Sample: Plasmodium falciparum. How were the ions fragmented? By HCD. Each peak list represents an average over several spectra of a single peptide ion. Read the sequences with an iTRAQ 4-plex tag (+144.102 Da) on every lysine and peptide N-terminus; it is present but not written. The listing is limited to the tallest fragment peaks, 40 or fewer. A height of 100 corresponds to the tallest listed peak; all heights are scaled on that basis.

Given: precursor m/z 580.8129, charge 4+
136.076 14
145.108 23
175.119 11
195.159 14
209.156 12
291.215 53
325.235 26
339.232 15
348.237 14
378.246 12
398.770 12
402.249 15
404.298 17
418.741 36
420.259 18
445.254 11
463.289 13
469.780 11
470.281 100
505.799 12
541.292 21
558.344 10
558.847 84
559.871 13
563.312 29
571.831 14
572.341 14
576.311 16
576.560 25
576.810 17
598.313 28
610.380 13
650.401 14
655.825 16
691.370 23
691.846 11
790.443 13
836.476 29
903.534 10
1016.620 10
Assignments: 175.119 is y1; 610.380 is y3; 836.476 is y5; 418.741 is y5++; 541.292 is y8++; 598.313 is y9++; 655.825 is y10++; 209.156 is b1++; 339.232 is b3++; 470.281 is b5++; 505.799 is b6++; 563.312 is b7++; 576.311 is p-H2O++++; 576.560 is p-NH3++++; 136.076 is imm. Y; 145.108 is cleaved tag; 576.810 is p-NH3++++ isotope
Best candidate: KLFFDADNSGTPEYKR (prob. 99%)
Elemental formula: C97[13C]9H162N25[15N]3O30; Calculated monoisotopic mass: 2319.2225 Da; Share of listed intensity explained: 49%; Backbone bonds with an ion: 9 of 15